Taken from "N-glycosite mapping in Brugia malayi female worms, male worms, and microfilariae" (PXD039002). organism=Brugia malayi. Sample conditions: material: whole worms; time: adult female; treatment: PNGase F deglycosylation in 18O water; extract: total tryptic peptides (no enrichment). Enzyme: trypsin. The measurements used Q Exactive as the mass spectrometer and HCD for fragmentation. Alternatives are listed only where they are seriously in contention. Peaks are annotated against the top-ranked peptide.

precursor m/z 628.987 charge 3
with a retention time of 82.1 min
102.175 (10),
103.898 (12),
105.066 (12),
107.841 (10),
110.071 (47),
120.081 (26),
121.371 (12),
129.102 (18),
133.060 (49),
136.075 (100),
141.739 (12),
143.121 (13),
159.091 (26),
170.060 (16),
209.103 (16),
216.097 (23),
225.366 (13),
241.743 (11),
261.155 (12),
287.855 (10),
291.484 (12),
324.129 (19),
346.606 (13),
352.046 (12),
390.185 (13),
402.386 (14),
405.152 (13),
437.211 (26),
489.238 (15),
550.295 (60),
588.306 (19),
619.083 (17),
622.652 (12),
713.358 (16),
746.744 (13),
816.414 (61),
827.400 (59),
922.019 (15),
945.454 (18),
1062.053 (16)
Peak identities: 261.16: y2, 489.24: y4, 588.31: y5, 816.41: y7, 945.45: y8, 209.10: b2, 324.13: b3, 437.21: b4, 550.30: b5, 713.36: b6, 827.40: b7, 129.10: y1-H2O, 110.07: Imm-H, 136.08: Imm-Y
Interpretation: HADILYNLELDVNNNK
Est. probability: 0.99
Close rivals: none close
Modifications: none | Formula: C82H129N23O28 | Calculated mass: 1883.9377 Da | Bonds covered: 11 of 15 | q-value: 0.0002 | Protein's organism: Brugia malayi | Measured neutral mass: 1883.939 Da | Stretches of unproven order: H1-A2, L10-D11, N15-K16